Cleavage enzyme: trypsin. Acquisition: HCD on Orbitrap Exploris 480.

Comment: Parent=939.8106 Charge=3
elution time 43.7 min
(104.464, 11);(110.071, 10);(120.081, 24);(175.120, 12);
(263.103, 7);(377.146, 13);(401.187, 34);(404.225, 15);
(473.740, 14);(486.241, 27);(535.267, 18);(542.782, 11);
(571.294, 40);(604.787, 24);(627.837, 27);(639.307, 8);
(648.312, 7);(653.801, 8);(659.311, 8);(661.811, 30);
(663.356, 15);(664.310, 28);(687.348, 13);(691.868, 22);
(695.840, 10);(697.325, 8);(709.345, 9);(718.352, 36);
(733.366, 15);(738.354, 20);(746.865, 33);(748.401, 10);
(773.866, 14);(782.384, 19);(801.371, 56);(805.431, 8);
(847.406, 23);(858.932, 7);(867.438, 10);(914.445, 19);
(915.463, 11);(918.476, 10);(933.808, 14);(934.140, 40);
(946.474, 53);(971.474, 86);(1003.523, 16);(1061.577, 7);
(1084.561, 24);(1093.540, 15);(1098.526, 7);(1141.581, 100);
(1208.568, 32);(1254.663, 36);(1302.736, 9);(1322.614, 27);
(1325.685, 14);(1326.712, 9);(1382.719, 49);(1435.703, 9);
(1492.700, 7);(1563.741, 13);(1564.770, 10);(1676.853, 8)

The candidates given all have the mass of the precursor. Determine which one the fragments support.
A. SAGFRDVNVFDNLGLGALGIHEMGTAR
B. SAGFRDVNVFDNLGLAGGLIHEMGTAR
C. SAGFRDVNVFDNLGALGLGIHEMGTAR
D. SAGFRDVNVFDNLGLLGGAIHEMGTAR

C, peptide SAGFRDVNVFDNLGALGLGIHEMGTAR.

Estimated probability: 0.99
Assigned peaks:
110.071	H immonium
120.081	F immonium
175.120	y1
263.103	internal FD
377.146	internal FDN
401.187	y7^2
404.225	y4
473.740	b9^2
486.241	y9^2
535.267	y5
542.782	y10^2
571.294	y11^2
604.787	b11^2
627.837	y12^2
661.811	b12^2
663.356	y13^2
664.310	y6
691.868	y14^2
709.345	b13-18^2
718.352	b13^2
733.366	b7
738.354	b14-17^2
746.865	b14^2
748.401	y15^2
773.866	b15-17^2
782.384	b15^2
801.371	y7
805.431	y16^2
847.406	b8
858.932	b17-17^2
867.438	b17^2
914.445	y8
915.463	b18-17^2
918.476	a9
933.808	prec-18^3
934.140	prec-17^3
946.474	b9
971.474	y9
1084.561	y10
1093.540	b10
1141.581	y11
1208.568	b11
1254.663	y12
1322.614	b12
1325.685	y13
1382.719	y14
1435.703	b13
1492.700	b14
1563.741	b15
1676.853	b16